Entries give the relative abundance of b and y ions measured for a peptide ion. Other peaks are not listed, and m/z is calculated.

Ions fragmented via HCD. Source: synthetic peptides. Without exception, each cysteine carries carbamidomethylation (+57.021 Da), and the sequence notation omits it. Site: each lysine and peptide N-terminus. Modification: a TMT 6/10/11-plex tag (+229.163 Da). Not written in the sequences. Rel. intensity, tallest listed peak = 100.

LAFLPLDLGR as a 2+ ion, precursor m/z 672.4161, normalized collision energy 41
BEGIN PEAKS
345.224 : 100 y3
561.360 : 55 b3
674.444 : 41 b4
414.291 : 37 b2
175.119 : 28 y1
343.254 : 28 b1
670.388 : 16 y6
1001.578 : 16 y9
999.608 : 11 b7
232.140 : 7 y2
930.541 : 7 y8
783.472 : 6 y7
460.251 : 4 y4
287.171 : 2 y5++
884.581 : 2 b6
573.336 : 1 y5
771.497 : 1 b5
END PEAKS

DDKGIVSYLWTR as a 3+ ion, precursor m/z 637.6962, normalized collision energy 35
BEGIN PEAKS
725.421 : 100 b9++
726.432 : 91 y10++
668.879 : 87 b8++
175.119 : 71 y1
460.224 : 56 b2
494.297 : 50 b5++
587.348 : 49 b7++
543.832 : 34 b6++
345.197 : 27 b1
783.946 : 27 y11++
437.755 : 23 b4++
868.985 : 23 b11++
825.425 : 20 y6
924.494 : 19 y7
409.245 : 14 b3++
818.461 : 13 b10++
462.246 : 11 y3
276.167 : 7 y2
575.330 : 7 y4
738.393 : 6 y5
1094.599 : 6 y9
1037.578 : 3 y8
END PEAKS

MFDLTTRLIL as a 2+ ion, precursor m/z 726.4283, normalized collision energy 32
BEGIN PEAKS
623.306 : 100 b3
829.551 : 85 y7
660.881 : 72 b9++
547.797 : 54 b7++
361.211 : 38 b1
604.339 : 35 b8++
1091.646 : 28 y9
837.438 : 23 b5
736.390 : 20 b4
716.466 : 12 y6
944.578 : 12 y8
245.186 : 11 y2
938.485 : 9 b6
508.279 : 8 b2
615.419 : 7 y5
514.371 : 6 y4
END PEAKS

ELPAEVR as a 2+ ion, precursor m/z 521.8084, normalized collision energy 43
BEGIN PEAKS
274.187 : 100 y2
175.119 : 74 y1
359.213 : 70 b1
472.297 : 63 b2
640.387 : 25 b4
769.429 : 24 b5
571.320 : 16 y5
684.404 : 16 y6
569.350 : 8 b3
403.230 : 2 y3
474.267 : 2 y4
END PEAKS

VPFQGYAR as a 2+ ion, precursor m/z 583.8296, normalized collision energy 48
BEGIN PEAKS
329.239 : 100 b1
175.119 : 74 y1
838.421 : 23 y7
573.360 : 20 b3
246.156 : 12 y2
466.241 : 12 y4
426.291 : 8 b2
594.299 : 8 y5
741.368 : 8 y6
758.440 : 7 b5
701.418 : 6 b4
409.219 : 5 y3
END PEAKS

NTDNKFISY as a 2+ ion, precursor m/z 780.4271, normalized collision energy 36
BEGIN PEAKS
589.832 : 100 b6++
560.288 : 74 b3
646.374 : 48 b7++
516.298 : 47 b5++
344.213 : 27 b1
1000.567 : 22 y6
689.890 : 21 b8++
674.331 : 18 b4
445.261 : 11 b2
886.524 : 8 y5
1216.641 : 7 y8
1115.593 : 5 y7
269.113 : 4 y2
182.081 : 3 y1
1178.657 : 3 b6
1031.589 : 1 b5
END PEAKS

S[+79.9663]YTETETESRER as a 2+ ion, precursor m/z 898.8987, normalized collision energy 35
BEGIN PEAKS
175.119 : 100 y1
547.295 : 67 y4
777.385 : 38 y6
1007.475 : 25 y8
304.162 : 24 y2
397.169 : 23 b1
700.818 : 17 y11++
811.843 : 16 b11++
1237.566 : 13 y10
1400.629 : 10 y11
906.428 : 9 y7
1136.518 : 9 y9
460.263 : 8 y3
504.241 : 7 y8++
676.337 : 7 y5
END PEAKS

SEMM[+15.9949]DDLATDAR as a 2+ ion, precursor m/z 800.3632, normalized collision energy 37
BEGIN PEAKS
246.156 : 100 y2
646.352 : 27 y6
446.245 : 17 b2
175.119 : 16 y1
761.379 : 14 y7
577.285 : 11 b3
317.202 : 8 b1
954.375 : 7 b6
361.183 : 4 y3
876.406 : 4 y8
533.268 : 3 y5
839.348 : 2 b5
1067.459 : 2 b7
1354.570 : 2 b10
462.231 : 1 y4
END PEAKS

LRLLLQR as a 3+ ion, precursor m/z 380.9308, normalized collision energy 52
BEGIN PEAKS
175.119 : 100 y1
250.181 : 97 b2++
343.254 : 59 b1
303.178 : 27 y2
416.262 : 24 y3
529.346 : 11 y4
306.723 : 10 b3++
499.355 : 7 b2
642.430 : 5 y5
363.265 : 2 b4++
612.439 : 1 b3
END PEAKS

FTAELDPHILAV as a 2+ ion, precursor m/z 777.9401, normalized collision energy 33
BEGIN PEAKS
570.798 : 100 b8++
906.477 : 99 b6
627.340 : 33 b9++
683.882 : 20 b10++
649.403 : 19 y6
1003.530 : 11 b7
678.366 : 9 b4
719.401 : 9 b11++
377.239 : 4 b1
549.323 : 4 b3
791.450 : 4 b5
478.286 : 2 b2
552.350 : 2 y5
1140.589 : 2 b8
189.123 : 1 y2
END PEAKS

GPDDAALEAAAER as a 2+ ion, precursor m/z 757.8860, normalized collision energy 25
BEGIN PEAKS
499.271 : 100 b3
614.298 : 96 b4
901.474 : 71 y9
175.119 : 52 y1
1016.501 : 48 y10
517.273 : 44 y5
998.499 : 24 b8
287.192 : 23 b1
756.373 : 16 b6
1340.653 : 11 b12
1140.573 : 9 b10
1228.580 : 9 y12
869.457 : 8 b7
685.335 : 6 b5
830.437 : 6 y8
1069.536 : 6 b9
375.199 : 5 y3
1211.611 : 4 b11
304.162 : 3 y2
END PEAKS

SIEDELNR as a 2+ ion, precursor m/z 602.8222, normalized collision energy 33
BEGIN PEAKS
674.356 : 100 b4
531.289 : 92 y4
803.398 : 74 b5
175.119 : 46 y1
402.246 : 29 y3
916.482 : 28 b6
559.329 : 23 b3
1030.525 : 23 b7
317.202 : 20 b1
888.442 : 20 y7
646.315 : 19 y5
430.286 : 12 b2
289.162 : 4 y2
END PEAKS

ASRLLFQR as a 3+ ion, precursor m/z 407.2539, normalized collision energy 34
BEGIN PEAKS
450.246 : 100 y3
175.119 : 73 y1
272.674 : 71 b3++
459.292 : 62 b6++
385.758 : 51 b5++
523.321 : 49 b7++
563.330 : 48 y4
676.414 : 26 y5
303.178 : 24 y2
388.239 : 21 b2
301.207 : 18 b1
460.277 : 15 y7++
329.216 : 12 b4++
225.627 : 6 y3++
416.761 : 4 y6++
282.169 : 3 y4++
917.577 : 2 b6
770.509 : 1 b5
END PEAKS